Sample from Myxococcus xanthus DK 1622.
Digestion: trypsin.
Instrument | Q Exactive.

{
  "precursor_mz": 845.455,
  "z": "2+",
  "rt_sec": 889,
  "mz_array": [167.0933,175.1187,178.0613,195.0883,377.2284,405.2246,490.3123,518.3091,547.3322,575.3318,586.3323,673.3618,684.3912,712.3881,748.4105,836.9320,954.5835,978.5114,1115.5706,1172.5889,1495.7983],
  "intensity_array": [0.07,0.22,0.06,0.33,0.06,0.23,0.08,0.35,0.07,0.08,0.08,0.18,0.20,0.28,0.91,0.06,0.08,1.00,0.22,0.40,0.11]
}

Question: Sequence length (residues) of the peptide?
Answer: 16 residues.

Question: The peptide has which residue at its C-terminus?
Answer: R = arginine.

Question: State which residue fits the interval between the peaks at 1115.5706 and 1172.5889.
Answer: Subtraction gives 57.0183, which matches the residue mass of glycine (G) (57.0215).

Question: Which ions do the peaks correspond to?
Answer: 175.1187: y1; 586.3323: y5; 673.3618: y6; 978.5114: y9; 1115.5706: y10; 1172.5889: y11; 1495.7983: y14; 748.4105: y14^2; 195.0883: b2; 405.2246: b4; 518.3091: b5; 575.3318: b6; 712.3881: b7; 167.0933: a2; 377.2284: a4; 490.3123: a5; 547.3322: a6; 684.3912: a7; 836.9320: precursor-17^2

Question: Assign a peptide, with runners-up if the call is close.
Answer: GHPLLGHPHASPSQVR
ID confidence: 0.99

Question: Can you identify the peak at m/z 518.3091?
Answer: For m/z 518.3091, the assignment is b5: the first 5 residues (GHPLL), charge 1+.

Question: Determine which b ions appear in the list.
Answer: b2, b4, b5, b6 and b7.

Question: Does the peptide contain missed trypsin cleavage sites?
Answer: None.

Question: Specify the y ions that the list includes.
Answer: y1, y5, y6, y9, y10, y11 and y14.